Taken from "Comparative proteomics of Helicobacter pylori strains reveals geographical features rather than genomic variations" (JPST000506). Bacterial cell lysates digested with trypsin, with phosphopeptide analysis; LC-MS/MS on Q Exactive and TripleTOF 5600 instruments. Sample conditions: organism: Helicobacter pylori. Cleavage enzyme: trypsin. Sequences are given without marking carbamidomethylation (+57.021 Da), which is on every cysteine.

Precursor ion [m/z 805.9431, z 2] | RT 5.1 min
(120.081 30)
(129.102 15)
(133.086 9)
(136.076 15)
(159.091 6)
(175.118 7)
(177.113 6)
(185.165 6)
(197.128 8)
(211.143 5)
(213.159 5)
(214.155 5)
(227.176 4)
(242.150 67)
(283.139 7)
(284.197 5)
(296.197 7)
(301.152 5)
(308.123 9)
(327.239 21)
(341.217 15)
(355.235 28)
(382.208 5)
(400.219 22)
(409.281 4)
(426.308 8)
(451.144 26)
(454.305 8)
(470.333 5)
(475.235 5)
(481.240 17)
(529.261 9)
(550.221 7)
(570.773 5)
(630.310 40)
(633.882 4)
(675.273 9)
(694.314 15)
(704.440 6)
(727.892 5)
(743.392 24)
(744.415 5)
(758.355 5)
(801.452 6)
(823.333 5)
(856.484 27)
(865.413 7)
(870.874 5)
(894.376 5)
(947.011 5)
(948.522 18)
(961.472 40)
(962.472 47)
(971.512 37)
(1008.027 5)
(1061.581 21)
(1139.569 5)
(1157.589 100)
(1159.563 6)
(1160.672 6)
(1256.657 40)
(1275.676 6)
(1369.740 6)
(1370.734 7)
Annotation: y1-H2O = 129.102; W immonium = 159.091; int. LV-CO = 185.165; int. LV = 213.159; a3 = 214.155; int. IL = 227.176; b3 = 242.150; y3-H2O = 283.139; int. GIL = 284.197; y3 = 301.152; a4 = 327.239; b4 = 355.235; y4-H2O = 382.208; y4 = 400.219; a5 = 426.308; b5 = 454.305; y5 = 529.261; y10-NH3^2 = 570.773; y6 = 630.310; y7 = 743.392; y8 = 856.484; y9 = 971.512; y10-H2O = 1139.569; y10 = 1157.589; y11 = 1256.657; y12 = 1369.740; y12 isotope = 1370.734
Candidates, best first:
* AGILVWDLITEVN(-17.03)GK (75%)